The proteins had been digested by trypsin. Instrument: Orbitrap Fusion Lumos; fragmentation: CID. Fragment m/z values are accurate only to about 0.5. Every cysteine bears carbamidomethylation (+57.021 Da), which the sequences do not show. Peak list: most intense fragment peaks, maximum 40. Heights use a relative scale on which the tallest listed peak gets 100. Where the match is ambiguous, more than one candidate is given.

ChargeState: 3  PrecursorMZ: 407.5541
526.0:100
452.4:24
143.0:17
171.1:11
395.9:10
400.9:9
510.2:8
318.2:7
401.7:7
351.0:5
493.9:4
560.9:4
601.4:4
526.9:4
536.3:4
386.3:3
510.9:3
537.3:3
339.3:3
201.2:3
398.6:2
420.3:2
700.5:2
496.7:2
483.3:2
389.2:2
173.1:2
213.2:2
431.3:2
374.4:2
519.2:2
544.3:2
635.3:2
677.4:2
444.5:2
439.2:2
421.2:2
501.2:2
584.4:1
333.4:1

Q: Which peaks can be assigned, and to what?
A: 143.0 a2 | 171.1 b2 | 318.2 b3 | 339.3 y5++ | 395.9 y6++ | 452.4 y7++ | 526.0 y8++

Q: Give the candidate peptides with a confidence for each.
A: GLM(+15.99)LITHYTR, 0.99

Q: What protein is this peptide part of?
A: Cysteine desulfurase (sufC, U1FFP1), residues 200 to 209.

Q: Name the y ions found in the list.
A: y5, y6, y7 and y8.

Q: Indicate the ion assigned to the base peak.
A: The ion y8++ gives the peak at m/z 526.0; it corresponds to the last 8 residues (MLITHYTR), charge 2+.